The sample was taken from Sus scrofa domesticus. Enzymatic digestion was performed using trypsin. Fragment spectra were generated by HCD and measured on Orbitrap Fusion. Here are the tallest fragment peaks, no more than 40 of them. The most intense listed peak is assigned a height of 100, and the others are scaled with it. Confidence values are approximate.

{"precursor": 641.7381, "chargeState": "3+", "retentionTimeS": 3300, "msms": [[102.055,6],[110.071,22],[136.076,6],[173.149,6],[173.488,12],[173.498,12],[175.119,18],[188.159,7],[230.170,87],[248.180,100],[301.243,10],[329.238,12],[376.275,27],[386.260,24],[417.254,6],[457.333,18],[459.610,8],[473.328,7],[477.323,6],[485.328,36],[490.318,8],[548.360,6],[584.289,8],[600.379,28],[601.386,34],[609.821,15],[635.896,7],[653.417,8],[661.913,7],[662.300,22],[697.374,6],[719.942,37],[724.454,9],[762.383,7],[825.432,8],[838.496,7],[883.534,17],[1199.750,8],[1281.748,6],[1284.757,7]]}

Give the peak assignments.
230.170 → whole tag
301.243 → a1
329.238 → b1
376.275 → y1
386.260 → b2
457.333 → a3
485.328 → b3
600.379 → y7(2+)
601.386 → y3
635.896 → y8(2+)
653.417 → b5
661.913 → b10(2+)
719.942 → y10(2+)
724.454 → b6
1199.750 → y7

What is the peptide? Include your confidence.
{"[TMT6plex]-VGVPAAPSGK[TMT6plex]PQK[TMT6plex]": "99%"}